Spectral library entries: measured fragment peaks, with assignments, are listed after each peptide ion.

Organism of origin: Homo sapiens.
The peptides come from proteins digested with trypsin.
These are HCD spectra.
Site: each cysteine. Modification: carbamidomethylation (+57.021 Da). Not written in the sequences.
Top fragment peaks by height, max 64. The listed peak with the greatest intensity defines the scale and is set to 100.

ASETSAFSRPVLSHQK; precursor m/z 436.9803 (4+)
- (110.072 | 56) = imm H
- (113.071 | 18)
- (120.081 | 45) = imm F
- (126.055 | 15)
- (129.103 | 57) = y1-H2O
- (130.087 | 20) = y1-NH3
- (131.082 | 77) = a2
- (136.076 | 57)
- (140.071 | 21)
- (141.066 | 15) = b2-H2O
- (147.113 | 34) = y1
- (154.050 | 17)
- (159.077 | 53) = b2
- (161.092 | 23)
- (171.077 | 30)
- (175.119 | 12)
- (185.092 | 19)
- (187.145 | 33)
- (189.087 | 72)
- (191.118 | 10)
- (197.129 | 15)
- (199.072 | 19)
- (199.181 | 95)
- (203.103 | 11)
- (205.098 | 10)
- (213.087 | 13)
- (215.139 | 32)
- (217.082 | 43)
- (225.099 | 9)
- (227.175 | 26)
- (234.146 | 11)
- (239.150 | 9)
- (240.134 | 11)
- (242.114 | 12)
- (243.134 | 10)
- (254.114 | 9)
- (257.161 | 31) = y2-H2O
- (258.145 | 44) = y2-NH3
- (266.125 | 10)
- (270.108 | 10) = b3-H2O
- (275.172 | 41) = y2
- (282.109 | 14)
- (300.119 | 15)
- (353.151 | 11)
- (371.155 | 9) = b4-H2O
- (386.203 | 9)
- (400.256 | 16)
- (412.232 | 10) = y3
- (422.182 | 15)
- (489.268 | 12)
- (497.309 | 63)
- (499.259 | 19) = y4
- (512.282 | 13)
- (517.301 | 15) = y9-H2O^2
- (599.842 | 9) = y10^2
- (612.346 | 11) = y5
- (628.331 | 21)
- (646.341 | 100)
- (660.373 | 63)
- (759.426 | 43)
- (761.424 | 43)
- (808.469 | 15) = y7
- (858.484 | 9)
- (1082.577 | 9)
Assignment confidence: 99%